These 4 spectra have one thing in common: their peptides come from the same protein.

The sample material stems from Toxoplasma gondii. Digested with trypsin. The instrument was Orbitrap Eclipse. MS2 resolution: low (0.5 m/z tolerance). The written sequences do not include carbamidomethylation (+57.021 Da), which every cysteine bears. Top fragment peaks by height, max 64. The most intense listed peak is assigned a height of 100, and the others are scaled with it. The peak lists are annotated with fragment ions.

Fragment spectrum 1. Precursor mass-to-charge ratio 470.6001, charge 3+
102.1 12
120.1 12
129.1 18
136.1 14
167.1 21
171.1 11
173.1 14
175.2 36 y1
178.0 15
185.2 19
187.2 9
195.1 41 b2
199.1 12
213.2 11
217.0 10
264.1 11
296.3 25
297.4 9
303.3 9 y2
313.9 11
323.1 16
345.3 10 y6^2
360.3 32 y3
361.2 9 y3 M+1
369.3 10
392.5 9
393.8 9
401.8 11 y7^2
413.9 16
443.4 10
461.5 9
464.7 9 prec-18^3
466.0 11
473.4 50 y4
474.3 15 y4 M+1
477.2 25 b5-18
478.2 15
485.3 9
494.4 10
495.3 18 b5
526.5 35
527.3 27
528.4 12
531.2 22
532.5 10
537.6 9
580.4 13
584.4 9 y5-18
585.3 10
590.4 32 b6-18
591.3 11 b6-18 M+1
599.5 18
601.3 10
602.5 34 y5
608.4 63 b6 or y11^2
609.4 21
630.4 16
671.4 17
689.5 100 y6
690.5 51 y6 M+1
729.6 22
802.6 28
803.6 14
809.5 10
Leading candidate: GHQATLLSELGKR (0.99)

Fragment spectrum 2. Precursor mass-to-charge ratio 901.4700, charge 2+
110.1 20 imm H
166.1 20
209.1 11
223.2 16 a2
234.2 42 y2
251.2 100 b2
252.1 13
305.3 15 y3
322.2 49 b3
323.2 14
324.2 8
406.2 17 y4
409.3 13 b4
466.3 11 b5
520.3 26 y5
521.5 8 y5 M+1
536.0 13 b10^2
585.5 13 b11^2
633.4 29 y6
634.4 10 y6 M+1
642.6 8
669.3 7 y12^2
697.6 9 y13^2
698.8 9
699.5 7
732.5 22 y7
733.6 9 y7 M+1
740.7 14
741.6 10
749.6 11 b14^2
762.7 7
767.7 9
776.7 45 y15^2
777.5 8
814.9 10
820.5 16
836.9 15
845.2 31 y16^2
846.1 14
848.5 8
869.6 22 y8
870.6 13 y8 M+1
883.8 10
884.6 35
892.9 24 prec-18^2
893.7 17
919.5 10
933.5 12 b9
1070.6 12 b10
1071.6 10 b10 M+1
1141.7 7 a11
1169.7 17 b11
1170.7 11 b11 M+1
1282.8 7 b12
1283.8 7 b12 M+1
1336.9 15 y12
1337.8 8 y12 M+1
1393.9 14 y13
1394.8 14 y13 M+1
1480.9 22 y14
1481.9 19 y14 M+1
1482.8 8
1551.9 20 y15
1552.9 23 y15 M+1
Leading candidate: LHASGPNQQHVINTASK (0.99)

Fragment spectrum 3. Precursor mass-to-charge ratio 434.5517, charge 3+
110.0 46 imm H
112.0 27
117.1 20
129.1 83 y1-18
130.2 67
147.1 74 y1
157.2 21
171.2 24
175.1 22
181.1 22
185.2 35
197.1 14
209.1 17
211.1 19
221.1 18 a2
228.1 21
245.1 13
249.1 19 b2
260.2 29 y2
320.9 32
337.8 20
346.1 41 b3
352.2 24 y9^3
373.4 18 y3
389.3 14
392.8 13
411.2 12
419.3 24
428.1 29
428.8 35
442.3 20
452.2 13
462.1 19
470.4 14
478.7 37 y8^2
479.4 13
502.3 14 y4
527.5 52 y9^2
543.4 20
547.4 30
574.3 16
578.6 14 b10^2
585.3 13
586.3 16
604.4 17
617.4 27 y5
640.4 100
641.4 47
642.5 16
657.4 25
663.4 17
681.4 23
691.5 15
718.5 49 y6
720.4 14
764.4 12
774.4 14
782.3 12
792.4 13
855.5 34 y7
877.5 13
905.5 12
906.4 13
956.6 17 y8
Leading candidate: M(+15.99)TPTHTDELLK (0.99)

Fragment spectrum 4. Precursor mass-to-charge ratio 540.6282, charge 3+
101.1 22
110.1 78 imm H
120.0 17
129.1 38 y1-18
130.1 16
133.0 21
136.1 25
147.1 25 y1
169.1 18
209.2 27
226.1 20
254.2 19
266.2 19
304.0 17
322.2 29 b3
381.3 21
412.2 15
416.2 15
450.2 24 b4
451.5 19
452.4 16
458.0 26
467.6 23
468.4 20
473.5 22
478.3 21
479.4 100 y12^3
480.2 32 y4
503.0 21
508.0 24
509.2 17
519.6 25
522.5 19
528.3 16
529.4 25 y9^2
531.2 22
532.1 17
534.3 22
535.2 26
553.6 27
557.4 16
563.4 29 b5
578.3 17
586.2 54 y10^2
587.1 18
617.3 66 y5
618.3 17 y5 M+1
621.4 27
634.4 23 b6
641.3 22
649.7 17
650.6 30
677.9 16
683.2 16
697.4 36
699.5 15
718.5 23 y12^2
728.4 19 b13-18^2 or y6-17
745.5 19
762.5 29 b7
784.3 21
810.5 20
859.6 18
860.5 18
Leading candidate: LAHQLAQLQHVM(+15.99)SK (0.99)

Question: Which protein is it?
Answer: B-box zinc finger domain-containing protein (TGME49_271880, S8EYN4).

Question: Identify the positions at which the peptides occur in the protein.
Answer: LHASGPNQQHVINTASK (132-148), LAHQLAQLQHVMSK (249-262), GHQATLLSELGKR (332-344), MTPTHTDELLK (384-394).

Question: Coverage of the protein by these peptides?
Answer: They cover 4% of the protein, 55 of its 1404 residues.